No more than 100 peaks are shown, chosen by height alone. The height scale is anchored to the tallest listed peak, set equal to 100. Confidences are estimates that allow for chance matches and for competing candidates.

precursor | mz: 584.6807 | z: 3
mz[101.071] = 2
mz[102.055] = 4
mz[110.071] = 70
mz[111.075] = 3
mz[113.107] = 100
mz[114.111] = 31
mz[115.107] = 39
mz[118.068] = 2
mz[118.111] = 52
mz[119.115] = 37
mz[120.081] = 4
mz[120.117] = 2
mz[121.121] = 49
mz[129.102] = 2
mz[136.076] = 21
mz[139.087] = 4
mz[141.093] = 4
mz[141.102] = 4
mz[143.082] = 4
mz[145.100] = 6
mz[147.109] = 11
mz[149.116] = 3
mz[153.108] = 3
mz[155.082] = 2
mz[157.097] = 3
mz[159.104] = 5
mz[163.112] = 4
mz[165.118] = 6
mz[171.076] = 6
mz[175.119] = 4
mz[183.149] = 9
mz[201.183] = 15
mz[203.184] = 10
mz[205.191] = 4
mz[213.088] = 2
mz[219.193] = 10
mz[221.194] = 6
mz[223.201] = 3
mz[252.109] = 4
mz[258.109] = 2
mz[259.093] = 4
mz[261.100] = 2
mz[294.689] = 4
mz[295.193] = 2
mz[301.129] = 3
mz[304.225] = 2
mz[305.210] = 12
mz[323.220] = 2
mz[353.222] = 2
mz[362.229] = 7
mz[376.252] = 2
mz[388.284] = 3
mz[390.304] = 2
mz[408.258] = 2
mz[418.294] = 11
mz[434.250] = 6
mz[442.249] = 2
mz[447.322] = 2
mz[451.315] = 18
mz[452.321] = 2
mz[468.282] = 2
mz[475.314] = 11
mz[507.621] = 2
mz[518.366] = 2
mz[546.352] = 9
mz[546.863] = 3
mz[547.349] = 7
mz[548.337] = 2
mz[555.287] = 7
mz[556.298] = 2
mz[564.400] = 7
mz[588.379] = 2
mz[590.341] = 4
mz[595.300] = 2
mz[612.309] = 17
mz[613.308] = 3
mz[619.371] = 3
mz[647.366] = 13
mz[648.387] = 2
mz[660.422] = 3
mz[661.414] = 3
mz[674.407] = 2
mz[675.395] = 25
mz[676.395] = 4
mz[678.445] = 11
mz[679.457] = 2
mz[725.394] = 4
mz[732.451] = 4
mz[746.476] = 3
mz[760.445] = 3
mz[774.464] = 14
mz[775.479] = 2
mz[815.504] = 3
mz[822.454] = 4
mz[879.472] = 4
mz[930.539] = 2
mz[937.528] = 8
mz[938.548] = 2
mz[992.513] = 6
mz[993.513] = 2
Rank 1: (itraq8)-IGAEVYHNLK(itraq8)
How sure: 99%
Mods: an iTRAQ 8-plex tag on the N-terminus and an iTRAQ 8-plex tag on K10; Calculated mass: 1751.0191 Da; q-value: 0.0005; Precursor neutral mass: 1751.020 Da
Peak annotations: 102.055 [imm. E] | 110.071 [imm. H] | 111.075 [imm. H isotope] | 113.107 [reporter] | 114.111 [reporter] | 115.107 [reporter] | 118.111 [reporter] | 119.115 [reporter] | 120.117 [reporter] | 121.121 [reporter] | 136.076 [imm. Y] | 252.109 [internal HN] | 258.109 [internal GAE] | 301.129 [internal YH] | 305.210 [whole tag] | 390.304 [a1] | 408.258 [y4^2+] | 418.294 [b1] | 447.322 [a2] | 451.315 [y1] | 452.321 [y1 isotope] | 475.314 [b2] | 518.366 [a3] | 546.352 [b3] | 564.400 [y2] | 661.414 [y3-NH3] | 675.395 [b4] | 676.395 [b4 isotope] | 678.445 [y3] | 774.464 [b5] | 815.504 [y4] | 937.528 [b6]

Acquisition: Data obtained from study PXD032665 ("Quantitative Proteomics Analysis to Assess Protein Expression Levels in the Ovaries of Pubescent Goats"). The sample originates from Capra hircus. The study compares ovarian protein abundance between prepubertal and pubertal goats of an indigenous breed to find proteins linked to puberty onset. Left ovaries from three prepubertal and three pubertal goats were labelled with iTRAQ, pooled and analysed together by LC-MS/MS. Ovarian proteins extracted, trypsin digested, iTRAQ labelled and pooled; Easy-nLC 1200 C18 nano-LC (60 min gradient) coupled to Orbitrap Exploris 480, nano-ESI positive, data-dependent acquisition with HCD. Experimental condition: strain: Anhui white goat; material: ovary; itraq mix: prepubertal and pubertal ovaries. Digestion enzyme: trypsin.